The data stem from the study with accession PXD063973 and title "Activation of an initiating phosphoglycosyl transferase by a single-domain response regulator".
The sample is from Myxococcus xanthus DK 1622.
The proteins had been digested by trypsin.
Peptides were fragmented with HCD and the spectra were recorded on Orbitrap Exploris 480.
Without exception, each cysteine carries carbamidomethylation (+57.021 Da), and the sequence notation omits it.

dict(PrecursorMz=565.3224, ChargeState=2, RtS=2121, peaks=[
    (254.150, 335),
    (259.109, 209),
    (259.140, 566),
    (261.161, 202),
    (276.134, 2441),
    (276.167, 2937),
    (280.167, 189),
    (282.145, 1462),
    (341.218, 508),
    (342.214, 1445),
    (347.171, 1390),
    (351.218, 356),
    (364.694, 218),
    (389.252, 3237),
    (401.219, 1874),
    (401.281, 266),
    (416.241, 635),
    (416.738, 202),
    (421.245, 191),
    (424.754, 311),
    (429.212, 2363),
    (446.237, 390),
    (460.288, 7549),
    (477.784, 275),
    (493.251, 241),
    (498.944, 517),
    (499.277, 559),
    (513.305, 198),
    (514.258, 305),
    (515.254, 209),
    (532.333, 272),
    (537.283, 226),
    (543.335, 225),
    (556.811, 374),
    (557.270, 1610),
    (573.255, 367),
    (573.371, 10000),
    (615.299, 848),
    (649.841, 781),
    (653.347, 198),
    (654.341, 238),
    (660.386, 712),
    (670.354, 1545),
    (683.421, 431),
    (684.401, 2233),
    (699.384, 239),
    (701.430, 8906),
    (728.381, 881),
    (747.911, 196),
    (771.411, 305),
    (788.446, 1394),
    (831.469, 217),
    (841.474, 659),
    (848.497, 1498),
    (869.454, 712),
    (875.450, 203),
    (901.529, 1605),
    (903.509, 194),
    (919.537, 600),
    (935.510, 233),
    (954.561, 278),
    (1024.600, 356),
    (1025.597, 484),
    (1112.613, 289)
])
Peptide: [Gln->pyro-Glu]-QVAFQLAITR
Estimated confidence: near certain, 99%
Alternatives: none
Formula: C52H84N14O14 | Share of listed intensity explained: 79% | From protein: MYXO-CTERM domain-containing protein (MXAN_5453, Q1D177) | Organism: Myxococcus xanthus
Peak labels: a3 = 254.150 | y2-NH3 = 259.140 | internal-FQ = 276.134 | y2 = 276.167 | b3 = 282.145 | y6-H2O²⁺ = 342.214 | internal-AFQ = 347.171 | y6²⁺ = 351.218 | y3 = 389.252 | a4 = 401.219 | y7-NH3²⁺ = 416.241 | y7²⁺ = 424.754 | b4 = 429.212 | internal-VAFQ = 446.237 | y4 = 460.288 | prec-NH3²⁺ = 556.811 | b5 = 557.270 | y5 = 573.371 | b6 = 670.354 | y6-H2O = 683.421 | y6-NH3 = 684.401 | y6 = 701.430 | y7-NH3 = 831.469 | y7 = 848.497 | y8-H2O = 901.529 | y8 = 919.537
Another precursor seems to contribute: LSPVDASALLLTHMAR [z=3] - y4 = 514.258 | y5 = 615.299 | y7 = 841.474 | y8 = 954.561 | y9 = 1025.597